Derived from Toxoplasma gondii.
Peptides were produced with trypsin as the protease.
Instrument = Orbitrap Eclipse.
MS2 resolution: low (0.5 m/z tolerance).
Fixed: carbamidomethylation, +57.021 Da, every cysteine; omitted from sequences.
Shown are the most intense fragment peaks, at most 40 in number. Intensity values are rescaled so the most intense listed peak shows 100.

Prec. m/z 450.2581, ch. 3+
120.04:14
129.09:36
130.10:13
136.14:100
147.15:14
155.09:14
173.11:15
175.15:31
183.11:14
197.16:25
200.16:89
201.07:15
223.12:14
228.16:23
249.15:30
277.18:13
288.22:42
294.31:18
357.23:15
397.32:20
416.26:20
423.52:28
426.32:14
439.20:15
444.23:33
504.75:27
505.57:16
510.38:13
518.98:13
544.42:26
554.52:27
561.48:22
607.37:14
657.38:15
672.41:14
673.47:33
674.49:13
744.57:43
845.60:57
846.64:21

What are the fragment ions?
136.14 = immonium Y, 175.15 = y1, 200.16 = a2, 228.16 = b2, 249.15 = y6^3, 294.31 = b5-18^2, 416.26 = y3, 423.52 = y7^2, 444.23 = precursor-18^3, 504.75 = y8^2, 544.42 = y4, 561.48 = y9^2, 673.47 = y5, 674.49 = y5 iso1, 744.57 = y6, 845.60 = y7, 846.64 = y7 iso1

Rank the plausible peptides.
- NILYTAEQLKR	98%